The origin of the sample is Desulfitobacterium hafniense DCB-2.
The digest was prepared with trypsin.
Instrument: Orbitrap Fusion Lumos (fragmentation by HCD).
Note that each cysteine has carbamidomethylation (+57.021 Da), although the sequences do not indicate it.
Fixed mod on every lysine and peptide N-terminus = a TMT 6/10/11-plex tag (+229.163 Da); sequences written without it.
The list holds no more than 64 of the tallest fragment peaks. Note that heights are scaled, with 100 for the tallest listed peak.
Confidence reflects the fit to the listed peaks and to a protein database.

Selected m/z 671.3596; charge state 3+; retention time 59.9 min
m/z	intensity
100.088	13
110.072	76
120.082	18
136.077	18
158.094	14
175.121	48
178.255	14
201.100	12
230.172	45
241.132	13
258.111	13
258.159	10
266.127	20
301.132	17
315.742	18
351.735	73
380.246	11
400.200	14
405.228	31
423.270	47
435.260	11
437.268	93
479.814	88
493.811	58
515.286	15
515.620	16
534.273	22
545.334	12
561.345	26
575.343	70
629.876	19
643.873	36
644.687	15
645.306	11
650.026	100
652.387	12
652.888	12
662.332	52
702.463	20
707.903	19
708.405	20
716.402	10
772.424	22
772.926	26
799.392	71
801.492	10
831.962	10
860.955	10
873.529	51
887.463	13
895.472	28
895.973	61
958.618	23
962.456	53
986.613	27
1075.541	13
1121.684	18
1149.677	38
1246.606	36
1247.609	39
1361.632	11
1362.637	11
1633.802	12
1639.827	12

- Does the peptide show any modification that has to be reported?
  Modified: yes (oxidation on M11).

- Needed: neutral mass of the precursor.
  Applying (m/z − 1.00728) × 3 yields 2011.057 Da.

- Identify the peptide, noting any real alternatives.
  {"KDGNIYHQEFM[Oxidation]R": 0.99}

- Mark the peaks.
  y1 at 175.121, b2 at 702.463, b2(2+) at 351.735, b3(2+) at 380.246, b4 at 873.529, b4(2+) at 437.268, b5 at 986.613, b5(2+) at 493.811, b6 at 1149.677, b6(2+) at 575.343, b7(2+) at 643.873, b8(2+) at 707.903, b9(2+) at 772.424, y1-NH3 at 158.094, y2-CH4SO at 258.159, y3-CH4SO at 405.228, y4-CH4SO at 534.273, y5-CH4SO at 662.332, y6-CH4SO at 799.392, y7-CH4SO at 962.456, y8-CH4SO at 1075.541, y10-CH4SO at 1246.606, y11-CH4SO at 1361.632, a5 at 958.618, a6 at 1121.684, precursor-CH4SO(3+) at 650.026, Imm-H at 110.072, Imm-F at 120.082, Imm-Y at 136.077, intact tag at 230.172, b8(2+) isotope at 708.405, b9(2+) isotope at 772.926, y10-CH4SO isotope at 1247.609, y11-CH4SO isotope at 1362.637

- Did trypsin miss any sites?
  1 left uncut: after K1.

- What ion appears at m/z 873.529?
  That's b4 at m/z 873.529, in other words the first 4 residues (KDGN), charge 1+.